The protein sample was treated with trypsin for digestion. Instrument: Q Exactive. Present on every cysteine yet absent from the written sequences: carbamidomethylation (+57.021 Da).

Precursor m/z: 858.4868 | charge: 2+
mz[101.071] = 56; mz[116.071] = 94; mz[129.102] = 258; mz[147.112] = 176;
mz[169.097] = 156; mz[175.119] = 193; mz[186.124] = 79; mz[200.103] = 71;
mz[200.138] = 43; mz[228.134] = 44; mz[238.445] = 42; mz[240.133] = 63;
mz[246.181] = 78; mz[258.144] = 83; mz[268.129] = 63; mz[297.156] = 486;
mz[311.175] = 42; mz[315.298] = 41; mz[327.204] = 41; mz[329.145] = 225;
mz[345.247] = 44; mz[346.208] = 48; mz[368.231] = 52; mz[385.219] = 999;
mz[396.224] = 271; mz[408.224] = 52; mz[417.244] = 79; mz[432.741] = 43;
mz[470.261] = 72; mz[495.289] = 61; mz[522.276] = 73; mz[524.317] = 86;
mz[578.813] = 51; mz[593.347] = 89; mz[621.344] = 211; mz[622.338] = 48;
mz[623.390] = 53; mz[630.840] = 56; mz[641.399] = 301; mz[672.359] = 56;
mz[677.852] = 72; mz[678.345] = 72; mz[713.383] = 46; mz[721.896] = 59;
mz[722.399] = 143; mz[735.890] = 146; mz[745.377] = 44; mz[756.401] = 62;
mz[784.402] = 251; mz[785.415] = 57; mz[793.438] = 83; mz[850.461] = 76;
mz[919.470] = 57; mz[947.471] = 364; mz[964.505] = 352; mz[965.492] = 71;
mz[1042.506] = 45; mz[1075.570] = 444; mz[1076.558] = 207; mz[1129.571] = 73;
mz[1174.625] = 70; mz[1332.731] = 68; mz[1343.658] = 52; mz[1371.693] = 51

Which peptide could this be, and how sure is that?
RLDHVYYKPAQVVK
Chance of being right: 99%
Could also be: none

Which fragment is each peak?
147.112 is y1 | 246.181 is y2 | 345.247 is y3 | 641.399 is y6 | 385.219 is b3 | 522.276 is b4 | 621.344 is b5 | 784.402 is b6 | 947.471 is b7 | 1075.570 is b8 | 622.338 is b10²⁺ | 1371.693 is b11 | 735.890 is b12²⁺ | 785.415 is b13²⁺ | 129.102 is y1-H2O | 677.852 is b11-NH3²⁺ | 593.347 is a5 | 919.470 is a7 | 169.097 is int. PA | 200.103 is int. AQ | 200.138 is int. QV-CO | 228.134 is int. QV | 297.156 is int. PAQ | 327.204 is int. QVV | 396.224 is int. PAQV | 495.289 is int. PAQVV | 101.071 is immonium Q